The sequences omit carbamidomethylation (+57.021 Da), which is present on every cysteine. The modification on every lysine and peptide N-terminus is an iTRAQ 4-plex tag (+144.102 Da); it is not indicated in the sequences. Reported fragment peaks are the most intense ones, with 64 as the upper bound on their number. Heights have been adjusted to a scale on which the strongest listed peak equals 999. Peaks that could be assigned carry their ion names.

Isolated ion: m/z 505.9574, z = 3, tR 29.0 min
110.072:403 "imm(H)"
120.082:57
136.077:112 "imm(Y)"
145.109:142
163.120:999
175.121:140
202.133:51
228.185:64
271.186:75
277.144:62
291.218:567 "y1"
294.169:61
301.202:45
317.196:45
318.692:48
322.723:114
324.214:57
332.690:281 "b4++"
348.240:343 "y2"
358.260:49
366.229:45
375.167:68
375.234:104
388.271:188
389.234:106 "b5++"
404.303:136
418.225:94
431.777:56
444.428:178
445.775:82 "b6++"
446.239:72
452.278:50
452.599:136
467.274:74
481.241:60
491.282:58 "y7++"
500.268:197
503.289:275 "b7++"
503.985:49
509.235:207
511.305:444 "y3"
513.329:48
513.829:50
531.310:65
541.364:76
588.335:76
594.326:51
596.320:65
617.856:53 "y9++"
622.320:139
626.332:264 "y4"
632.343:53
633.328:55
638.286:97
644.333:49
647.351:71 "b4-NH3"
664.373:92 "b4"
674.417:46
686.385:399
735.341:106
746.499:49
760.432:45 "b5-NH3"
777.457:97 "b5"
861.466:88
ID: HRPELIDYGK (prob. 99%)
Elemental formula: C63[13C]6H110N18[15N]2O18; Monoisotopic mass: 1514.8449 Da; Explained intensity: 39%; Bond coverage: 8 of 9; Taxon: Homo sapiens

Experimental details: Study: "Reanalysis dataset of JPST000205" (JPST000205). The sample derives from Homo sapiens. iTRAQ 4-plex labelled peptides from HCT116 clones, SCX fractionation, reversed-phase LC-MS/MS on LTQ Orbitrap Velos with HCD (and CID) fragmentation. Sample conditions: strain: HCT116; material: cells; health: colorectal cancer; itraq mix: metastatic clone (116, 117) vs non-metastatic parent clone (114, 115). The proteins underwent trypsin digestion. The peptides were measured on LTQ Orbitrap Velos.